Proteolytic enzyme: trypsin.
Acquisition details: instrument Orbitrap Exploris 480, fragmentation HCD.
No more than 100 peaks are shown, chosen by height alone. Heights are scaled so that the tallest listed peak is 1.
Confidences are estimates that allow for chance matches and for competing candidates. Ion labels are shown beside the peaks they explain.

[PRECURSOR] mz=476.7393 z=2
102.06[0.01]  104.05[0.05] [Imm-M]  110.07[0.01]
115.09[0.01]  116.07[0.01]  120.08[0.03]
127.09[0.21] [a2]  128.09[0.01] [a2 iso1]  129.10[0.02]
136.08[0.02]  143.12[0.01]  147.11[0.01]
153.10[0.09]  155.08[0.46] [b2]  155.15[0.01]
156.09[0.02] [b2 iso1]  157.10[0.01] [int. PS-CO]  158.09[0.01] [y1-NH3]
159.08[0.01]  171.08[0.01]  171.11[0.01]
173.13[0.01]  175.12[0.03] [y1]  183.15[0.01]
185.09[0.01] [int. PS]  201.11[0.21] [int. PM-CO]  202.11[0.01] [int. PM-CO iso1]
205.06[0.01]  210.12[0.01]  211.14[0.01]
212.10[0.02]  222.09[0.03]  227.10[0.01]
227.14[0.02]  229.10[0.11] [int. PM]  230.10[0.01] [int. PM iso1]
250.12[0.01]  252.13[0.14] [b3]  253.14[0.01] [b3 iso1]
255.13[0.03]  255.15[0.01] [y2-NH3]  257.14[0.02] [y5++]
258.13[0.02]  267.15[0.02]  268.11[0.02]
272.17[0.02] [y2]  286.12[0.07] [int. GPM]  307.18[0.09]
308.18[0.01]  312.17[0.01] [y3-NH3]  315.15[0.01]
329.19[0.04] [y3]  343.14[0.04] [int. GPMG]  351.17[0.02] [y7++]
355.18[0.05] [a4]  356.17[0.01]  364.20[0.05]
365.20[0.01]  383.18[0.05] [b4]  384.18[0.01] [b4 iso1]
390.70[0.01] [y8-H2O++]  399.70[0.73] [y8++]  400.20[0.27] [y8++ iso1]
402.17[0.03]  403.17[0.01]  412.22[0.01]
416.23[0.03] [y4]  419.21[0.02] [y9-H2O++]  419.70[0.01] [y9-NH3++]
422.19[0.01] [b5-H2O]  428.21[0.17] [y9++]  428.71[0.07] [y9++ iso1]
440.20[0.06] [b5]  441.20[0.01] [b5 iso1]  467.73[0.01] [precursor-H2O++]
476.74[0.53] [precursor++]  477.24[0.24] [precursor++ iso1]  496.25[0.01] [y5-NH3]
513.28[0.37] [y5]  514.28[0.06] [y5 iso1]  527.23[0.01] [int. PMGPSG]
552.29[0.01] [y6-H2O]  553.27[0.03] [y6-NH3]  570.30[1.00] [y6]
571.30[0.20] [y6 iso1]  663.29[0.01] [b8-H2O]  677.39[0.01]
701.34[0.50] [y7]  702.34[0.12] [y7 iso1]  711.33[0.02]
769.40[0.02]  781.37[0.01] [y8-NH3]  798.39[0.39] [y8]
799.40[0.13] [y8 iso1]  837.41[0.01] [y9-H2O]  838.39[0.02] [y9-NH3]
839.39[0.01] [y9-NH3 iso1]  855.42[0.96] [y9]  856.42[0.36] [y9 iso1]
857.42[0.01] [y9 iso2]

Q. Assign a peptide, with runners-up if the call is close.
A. PGPMGPSGPR (99%)

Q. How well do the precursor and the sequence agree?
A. The m/z calculates to 476.7371, so the error is +4.6 ppm.

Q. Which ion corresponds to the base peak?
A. For m/z 570.30, the assignment is y6: the last 6 residues (GPSGPR), charge 1+.

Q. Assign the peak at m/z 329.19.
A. What appears at m/z 329.19 is y3, namely the last 3 residues (GPR), charge 1+.